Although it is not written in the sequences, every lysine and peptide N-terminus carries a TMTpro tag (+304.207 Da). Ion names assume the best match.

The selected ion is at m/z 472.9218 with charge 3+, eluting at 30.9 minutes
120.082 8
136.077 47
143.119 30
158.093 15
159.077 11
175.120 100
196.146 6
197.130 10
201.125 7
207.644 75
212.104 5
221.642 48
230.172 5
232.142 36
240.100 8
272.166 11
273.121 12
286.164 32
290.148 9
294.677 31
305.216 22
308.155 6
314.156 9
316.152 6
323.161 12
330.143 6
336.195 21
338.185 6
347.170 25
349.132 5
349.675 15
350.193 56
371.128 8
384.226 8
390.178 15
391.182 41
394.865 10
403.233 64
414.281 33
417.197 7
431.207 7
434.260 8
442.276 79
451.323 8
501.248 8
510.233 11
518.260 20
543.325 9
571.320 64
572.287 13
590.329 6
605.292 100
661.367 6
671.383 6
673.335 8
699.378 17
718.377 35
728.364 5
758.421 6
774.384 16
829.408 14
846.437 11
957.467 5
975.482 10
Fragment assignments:
ion	m/z
y5	605.292
y1	175.120
b1	442.276
y3	403.233
b2	571.320
b3^2	350.193
b1^2	221.642
y6	718.377
a1	414.281
b2^2	286.164
intact tag	305.216
y4	518.260
b3	699.378
y1-NH3	158.093
y7-NH3	829.408
y2-NH3	273.121
y7	846.437
y8	975.482
a2	543.325
y2	290.148
IS internal	201.125
ISD internal	316.152
a3	671.383
y8-H2O	957.467
Candidates, best first: {"HEQISDLDR": "99%"}
Molecular formula: C53[13C]7H98N16[15N]2O21 | Matched intensity: 57% | Cleavages seen: 8 of 8 | Species: Mus musculus | Neutral mass: 1415.744 Da | Residues whose order the peaks leave open: none

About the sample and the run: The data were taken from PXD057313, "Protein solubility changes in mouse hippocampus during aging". Sample from Mus musculus. Recorded for this sample: run type: fraction series; material: hippocampus; fraction: 20. The sample was digested using trypsin. Tandem mass spectra were obtained on Orbitrap Exploris 480 by means of HCD fragmentation.